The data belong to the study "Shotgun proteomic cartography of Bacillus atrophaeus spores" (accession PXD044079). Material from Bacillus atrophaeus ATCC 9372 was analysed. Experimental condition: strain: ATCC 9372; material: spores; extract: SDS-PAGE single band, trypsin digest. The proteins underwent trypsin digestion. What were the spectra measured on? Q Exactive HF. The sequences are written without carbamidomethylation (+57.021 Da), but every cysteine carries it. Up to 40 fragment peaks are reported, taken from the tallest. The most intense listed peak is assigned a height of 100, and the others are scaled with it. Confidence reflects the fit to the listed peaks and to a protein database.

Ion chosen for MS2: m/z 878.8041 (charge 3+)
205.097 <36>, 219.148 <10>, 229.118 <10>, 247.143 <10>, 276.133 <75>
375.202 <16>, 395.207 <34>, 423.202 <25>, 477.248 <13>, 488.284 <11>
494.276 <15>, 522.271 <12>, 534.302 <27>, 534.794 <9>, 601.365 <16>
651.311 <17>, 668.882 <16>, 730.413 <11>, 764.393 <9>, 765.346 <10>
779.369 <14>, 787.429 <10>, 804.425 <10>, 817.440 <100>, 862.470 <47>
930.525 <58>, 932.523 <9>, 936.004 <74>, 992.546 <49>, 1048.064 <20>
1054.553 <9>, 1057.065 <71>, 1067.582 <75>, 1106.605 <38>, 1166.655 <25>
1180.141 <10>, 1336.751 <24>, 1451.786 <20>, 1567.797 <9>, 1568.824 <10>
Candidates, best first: {"FGAFVEIFSGKDGLVHISELALER": "confident, 99%"}
Modified residues: none
Chemical formula: C122H188N30O35
Theoretical neutral mass: 2633.3853 Da
Explained intensity: 91%
Protein match: Polyribonucleotide nucleotidyltransferase (pnp, A0ABM5LWP3)
Species: Bacillus atrophaeus
Observed mass: 2633.390 Da
Residues whose order the peaks leave open: F1-G2, S9-K11, G13-L14, A21-R24
Peak labels:
205.097: b2
219.148: internal FV-CO
229.118: internal VE
247.143: internal FV
276.133: b3
375.202: internal GAFV
395.207: a4
423.202: b4
488.284: y4
494.276: a5
522.271: b5
534.302: y9++
601.365: y5
651.311: b6
668.882: y12++
730.413: y6
764.393: b7
817.440: y7
862.470: y16++
930.525: y8
936.004: y17++
992.546: y18++
1048.064: y19-H2O++
1057.065: y19++
1067.582: y9
1106.605: y20++
1166.655: y10
1180.141: y21++
1336.751: y12
1451.786: y13
1567.797: b15